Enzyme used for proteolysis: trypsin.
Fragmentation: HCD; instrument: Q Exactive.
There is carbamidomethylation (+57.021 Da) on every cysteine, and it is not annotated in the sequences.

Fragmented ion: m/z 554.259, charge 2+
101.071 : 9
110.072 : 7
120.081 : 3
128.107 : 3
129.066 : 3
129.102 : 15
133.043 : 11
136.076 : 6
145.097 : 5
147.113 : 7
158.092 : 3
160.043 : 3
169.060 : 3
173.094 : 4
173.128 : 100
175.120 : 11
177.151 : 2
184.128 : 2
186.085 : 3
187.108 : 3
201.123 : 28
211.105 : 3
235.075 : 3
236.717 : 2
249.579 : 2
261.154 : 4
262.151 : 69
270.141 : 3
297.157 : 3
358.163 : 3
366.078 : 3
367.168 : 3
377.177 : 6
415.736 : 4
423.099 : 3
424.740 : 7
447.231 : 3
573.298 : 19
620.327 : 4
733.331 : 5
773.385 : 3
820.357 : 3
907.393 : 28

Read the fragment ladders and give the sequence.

Precursor: m/z 554.259; charge: 2+; neutral mass: 1106.503 Da.

y-ion ladder, read starting at the C-terminus, from H2O plus a proton (19.018):
y1 175.120: +156.102 = R
y2 262.151: +87.031 = S
y3 377.177: +115.026 = perhaps D
y5 573.298: +196.121 = a gap (could be P + V, in either order)
y6 733.331: +160.033 = C(+57.02)
y7 820.357: +87.026 = S
y8 907.393: +87.036 = S
Intact peptide (MH+) less the final y ion: 200.12 = a gap (could be L/I + S, or T + V, in either order)

These singly charged ions give only part of the sequence: <200.12>SSC<196.121><115.026>SR.

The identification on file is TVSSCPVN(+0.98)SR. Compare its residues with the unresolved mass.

- TV: calculated 200.116, observed 200.12
- PV: calculated 196.121, observed 196.121
- N(+0.98): calculated 115.027, observed 115.026
The peptide's calculated mass is 1106.503 Da.

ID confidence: 0.99
Interpreted peaks: immonium C(cam) 133.043; y1-NH3 158.092; a2 173.128; y1 175.120; internal-VS 187.108; b2 201.123; y2 262.151; b3-H2O 270.141; y6-H2O(2+) 358.163; y6(2+) 367.168; y3 377.177; y5 573.298; y6 733.331; y7 820.357; y8 907.393